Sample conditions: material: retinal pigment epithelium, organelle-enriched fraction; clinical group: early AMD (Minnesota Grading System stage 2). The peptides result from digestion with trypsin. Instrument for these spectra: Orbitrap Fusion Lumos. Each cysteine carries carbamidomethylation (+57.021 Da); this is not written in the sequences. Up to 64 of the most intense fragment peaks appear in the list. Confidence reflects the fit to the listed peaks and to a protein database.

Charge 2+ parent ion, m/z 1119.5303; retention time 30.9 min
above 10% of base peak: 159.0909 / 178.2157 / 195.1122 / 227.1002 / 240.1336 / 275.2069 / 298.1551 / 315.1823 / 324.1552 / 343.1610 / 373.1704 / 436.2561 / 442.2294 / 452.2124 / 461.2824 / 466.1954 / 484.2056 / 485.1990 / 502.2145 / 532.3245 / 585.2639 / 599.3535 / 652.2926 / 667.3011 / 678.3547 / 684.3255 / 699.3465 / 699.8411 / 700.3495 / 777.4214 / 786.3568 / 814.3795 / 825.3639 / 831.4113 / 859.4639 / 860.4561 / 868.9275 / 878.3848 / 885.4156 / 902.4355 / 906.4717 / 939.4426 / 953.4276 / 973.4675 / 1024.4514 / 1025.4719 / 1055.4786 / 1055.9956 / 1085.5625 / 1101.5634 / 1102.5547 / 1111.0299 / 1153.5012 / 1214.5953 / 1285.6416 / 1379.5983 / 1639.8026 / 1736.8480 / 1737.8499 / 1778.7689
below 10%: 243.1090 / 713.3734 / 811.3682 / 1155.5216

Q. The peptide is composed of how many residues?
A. 19 amino acid residues.

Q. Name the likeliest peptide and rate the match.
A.
1. KEDEPPEQAEPEPTEAWKK | 99%

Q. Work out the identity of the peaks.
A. 159.0909 imm. W, 195.1122 PP internal, 227.1002 EP internal, 240.1336 b2-H2O+, 275.2069 y2+, 315.1823 WK internal, 324.1552 EPP internal, 373.1704 b3+, 452.2124 PPEQ internal, 461.2824 y3+, 484.2056 b4-H2O+, 502.2145 b4+, 532.3245 y4+, 585.2639 PTEAW internal, 652.2926 PPEQAE internal, 825.3639 b7+, 859.4639 y7+, 868.9275 y15++, 953.4276 b8+, 1024.4514 b9+, 1055.4786 y18++, 1085.5625 y9+, 1111.0299 precursor-NH3++, 1153.5012 b10+, 1214.5953 y10+, 1285.6416 y11+, 1379.5983 b12+, 1639.8026 y14+, 1736.8480 y15+, 1737.8499 y15+ iso1

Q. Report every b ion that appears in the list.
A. b3, b4, b7, b8, b9, b10 and b12.

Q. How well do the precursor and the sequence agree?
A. theoretical_mz=1119.5317; error=-1.2 ppm.